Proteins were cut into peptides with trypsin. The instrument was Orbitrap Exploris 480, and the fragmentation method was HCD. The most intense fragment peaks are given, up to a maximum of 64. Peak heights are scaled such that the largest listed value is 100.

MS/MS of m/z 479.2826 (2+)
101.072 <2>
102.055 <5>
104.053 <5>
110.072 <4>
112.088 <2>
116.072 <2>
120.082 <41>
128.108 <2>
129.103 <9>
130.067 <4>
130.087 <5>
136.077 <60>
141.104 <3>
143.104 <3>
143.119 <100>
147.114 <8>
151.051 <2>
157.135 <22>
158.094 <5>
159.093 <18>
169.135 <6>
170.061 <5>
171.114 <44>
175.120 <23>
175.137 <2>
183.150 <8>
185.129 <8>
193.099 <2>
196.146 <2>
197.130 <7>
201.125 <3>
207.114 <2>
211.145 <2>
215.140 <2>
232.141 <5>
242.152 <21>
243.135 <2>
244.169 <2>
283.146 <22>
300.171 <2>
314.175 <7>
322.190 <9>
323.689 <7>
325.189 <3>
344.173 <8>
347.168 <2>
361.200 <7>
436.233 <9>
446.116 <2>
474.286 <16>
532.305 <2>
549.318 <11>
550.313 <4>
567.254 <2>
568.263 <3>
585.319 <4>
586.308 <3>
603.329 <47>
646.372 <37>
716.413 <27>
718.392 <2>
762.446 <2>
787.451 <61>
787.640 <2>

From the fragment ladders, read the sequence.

The precursor is at m/z 479.2826, its charge is 2+, and its neutral mass is 956.551 Da.

y series, read from the C-terminus, beginning at water plus a proton (19.018):
y1 175.120: +156.102 = R
y2 361.200: +186.080 = W
y3 474.286: +113.086 = L/I
y4 603.329: +129.043 = E
y5 716.413: +113.084 = L/I
y6 787.451: +71.038 = A
How far from the last y ion to MH+? 170.11 = a gap, perhaps A + V, or G + L/I

The b series is read from the N-terminus and starts from a proton (1.007):
b2 171.114: +170.107 = a gap, perhaps A + V, or G + L/I
b3 242.152: +71.038 = A

Result: <170.107>ALELWR, incomplete where a mass is shown. Mass does not tell L from I, so L stands for either.

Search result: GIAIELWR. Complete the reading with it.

GI weighs 170.106, for the gap of 170.107.
The whole peptide comes to 956.544 Da, against 956.551 measured.

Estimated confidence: near certain
Fragment annotation:
* 102.055 = E immonium
* 112.088 = R-NH3 immonium
* 143.119 = a2+
* 157.135 = int(IA-CO)
* 158.094 = y1-NH3+
* 159.093 = W immonium
* 171.114 = b2+
* 175.120 = y1+
* 185.129 = int(IA)
* 215.140 = int(IE-CO)
* 242.152 = b3+
* 243.135 = int(IE)
* 300.171 = int(LW)
* 314.175 = int(AIE)
* 344.173 = y2-NH3+
* 361.200 = y2+
* 474.286 = y3+
* 585.319 = y4-H2O+
* 586.308 = y4-NH3+
* 603.329 = y4+
* 716.413 = y5+
* 787.451 = y6+